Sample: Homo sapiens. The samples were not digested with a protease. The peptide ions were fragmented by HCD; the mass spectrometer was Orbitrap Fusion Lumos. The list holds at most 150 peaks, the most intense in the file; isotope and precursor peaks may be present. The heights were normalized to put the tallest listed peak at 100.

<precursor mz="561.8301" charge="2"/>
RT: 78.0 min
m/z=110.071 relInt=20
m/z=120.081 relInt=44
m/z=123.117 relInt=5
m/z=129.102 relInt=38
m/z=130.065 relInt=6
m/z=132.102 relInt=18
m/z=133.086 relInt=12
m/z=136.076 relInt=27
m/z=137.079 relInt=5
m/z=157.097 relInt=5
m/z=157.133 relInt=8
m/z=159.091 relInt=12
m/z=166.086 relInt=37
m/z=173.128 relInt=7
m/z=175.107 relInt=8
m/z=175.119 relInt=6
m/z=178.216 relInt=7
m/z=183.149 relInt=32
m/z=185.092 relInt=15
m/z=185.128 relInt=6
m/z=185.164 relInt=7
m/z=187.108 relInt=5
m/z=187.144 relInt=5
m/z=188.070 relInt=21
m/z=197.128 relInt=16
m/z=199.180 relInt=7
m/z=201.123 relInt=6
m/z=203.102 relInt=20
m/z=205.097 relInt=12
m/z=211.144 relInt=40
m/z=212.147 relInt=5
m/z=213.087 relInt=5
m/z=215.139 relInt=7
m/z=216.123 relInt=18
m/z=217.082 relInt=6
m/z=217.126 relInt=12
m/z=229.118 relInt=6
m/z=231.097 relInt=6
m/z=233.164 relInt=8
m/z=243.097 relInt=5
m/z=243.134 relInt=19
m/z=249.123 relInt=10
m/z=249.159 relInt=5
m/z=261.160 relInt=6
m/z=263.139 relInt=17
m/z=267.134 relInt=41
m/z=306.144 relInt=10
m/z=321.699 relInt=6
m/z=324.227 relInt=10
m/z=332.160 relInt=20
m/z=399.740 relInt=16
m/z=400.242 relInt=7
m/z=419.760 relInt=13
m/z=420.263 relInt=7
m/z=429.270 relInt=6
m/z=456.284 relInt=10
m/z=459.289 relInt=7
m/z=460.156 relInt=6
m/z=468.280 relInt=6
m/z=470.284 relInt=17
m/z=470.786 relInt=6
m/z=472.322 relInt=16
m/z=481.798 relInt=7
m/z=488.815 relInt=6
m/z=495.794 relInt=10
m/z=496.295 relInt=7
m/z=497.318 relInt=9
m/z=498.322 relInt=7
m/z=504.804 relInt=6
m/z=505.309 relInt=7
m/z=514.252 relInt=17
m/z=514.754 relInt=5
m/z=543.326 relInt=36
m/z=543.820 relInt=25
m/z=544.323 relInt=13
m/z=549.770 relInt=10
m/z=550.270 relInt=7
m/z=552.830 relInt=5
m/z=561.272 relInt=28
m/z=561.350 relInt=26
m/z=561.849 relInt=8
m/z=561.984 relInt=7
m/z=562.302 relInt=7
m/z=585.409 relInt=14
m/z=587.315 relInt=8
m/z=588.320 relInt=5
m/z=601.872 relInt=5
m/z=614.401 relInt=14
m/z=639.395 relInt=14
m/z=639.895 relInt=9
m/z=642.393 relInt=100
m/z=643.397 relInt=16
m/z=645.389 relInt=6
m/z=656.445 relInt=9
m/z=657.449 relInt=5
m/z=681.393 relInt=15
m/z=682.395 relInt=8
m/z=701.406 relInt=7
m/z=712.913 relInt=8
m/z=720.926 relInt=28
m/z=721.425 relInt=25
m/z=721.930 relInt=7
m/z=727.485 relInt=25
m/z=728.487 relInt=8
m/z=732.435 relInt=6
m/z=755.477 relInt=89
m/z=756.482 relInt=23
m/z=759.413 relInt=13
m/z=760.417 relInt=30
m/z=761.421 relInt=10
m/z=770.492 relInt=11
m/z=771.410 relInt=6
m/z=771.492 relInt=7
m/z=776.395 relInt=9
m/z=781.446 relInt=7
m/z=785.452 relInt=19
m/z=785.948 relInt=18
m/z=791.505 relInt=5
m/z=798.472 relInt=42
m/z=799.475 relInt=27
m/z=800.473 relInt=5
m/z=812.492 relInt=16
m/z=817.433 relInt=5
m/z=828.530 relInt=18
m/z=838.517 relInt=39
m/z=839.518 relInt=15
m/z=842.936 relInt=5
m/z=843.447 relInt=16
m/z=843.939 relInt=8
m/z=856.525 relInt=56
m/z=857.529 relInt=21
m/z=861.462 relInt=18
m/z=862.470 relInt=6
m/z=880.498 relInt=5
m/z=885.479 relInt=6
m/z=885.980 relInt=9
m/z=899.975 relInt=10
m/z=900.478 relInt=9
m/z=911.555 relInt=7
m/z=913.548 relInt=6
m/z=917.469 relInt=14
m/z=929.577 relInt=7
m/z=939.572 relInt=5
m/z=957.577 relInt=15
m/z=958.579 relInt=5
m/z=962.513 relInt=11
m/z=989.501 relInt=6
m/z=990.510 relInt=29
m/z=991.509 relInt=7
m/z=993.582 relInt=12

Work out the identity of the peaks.
166.086 [y_1] | 267.134 [y_2] | 543.326 [b_5] | 642.393 [b_6] | 321.699 [b_6^2+] | 755.477 [b_7] | 856.525 [b_8] | 957.577 [b_9] | 249.123 [y_2-H2O] | 838.517 [b_8-H2O] | 419.760 [b_8-H2O^2+] | 470.284 [b_9-H2O^2+] | 614.401 [a_6] | 727.485 [a_7] | 828.530 [a_8] | 929.577 [a_9] | 120.081 [immonium F] | 420.263 [b_8-H2O^2+ isotope] | 470.786 [b_9-H2O^2+ isotope] | 643.397 [b_6 isotope] | 728.487 [a_7 isotope] | 756.482 [b_7 isotope] | 839.518 [b_8-H2O isotope] | 857.529 [b_8 isotope] | 958.579 [b_9 isotope]

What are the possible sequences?
RTITAVLTTF, 99%